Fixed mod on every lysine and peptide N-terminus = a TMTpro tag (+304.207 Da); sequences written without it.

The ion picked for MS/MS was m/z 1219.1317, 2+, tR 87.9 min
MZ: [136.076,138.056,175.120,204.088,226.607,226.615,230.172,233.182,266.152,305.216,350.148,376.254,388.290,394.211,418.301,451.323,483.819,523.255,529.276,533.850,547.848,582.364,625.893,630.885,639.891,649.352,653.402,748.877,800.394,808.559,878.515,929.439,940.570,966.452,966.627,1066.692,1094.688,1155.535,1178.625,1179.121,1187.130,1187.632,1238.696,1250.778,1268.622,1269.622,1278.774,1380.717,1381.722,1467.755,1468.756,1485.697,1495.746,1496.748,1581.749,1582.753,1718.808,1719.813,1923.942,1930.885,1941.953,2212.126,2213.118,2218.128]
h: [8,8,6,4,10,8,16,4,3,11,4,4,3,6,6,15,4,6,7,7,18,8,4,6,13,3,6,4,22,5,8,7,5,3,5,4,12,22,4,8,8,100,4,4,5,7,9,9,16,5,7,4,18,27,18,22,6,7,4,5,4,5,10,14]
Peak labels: 451.32 is y1, 582.36 is y2, 653.40 is y3, 418.30 is b1, 1380.72 is b9, 1495.75 is b10, 878.52 is y6-CH4SO, 1155.54 is y8-NH3, 966.45 is y14-NH3^2, 1467.76 is a10, 1187.13 is p-CH4SO^2, 136.08 is immonium Y, 305.22 is whole tag, 1468.76 is a10 13C, 1496.75 is b10 13C
Best candidate: LAEQAERYDDM[Oxidation]AAAMK (0.65) / LAEQAERYDDMASAMK (0.25)
Different peptides fit this precursor.

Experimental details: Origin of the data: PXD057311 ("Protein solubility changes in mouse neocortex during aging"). Species of origin: Mus musculus. Sample conditions: run type: fraction series; material: neocortex; fraction: basic pH fraction 64. enzyme=trypsin. Recorded with HCD fragmentation (instrument: Orbitrap Exploris 480).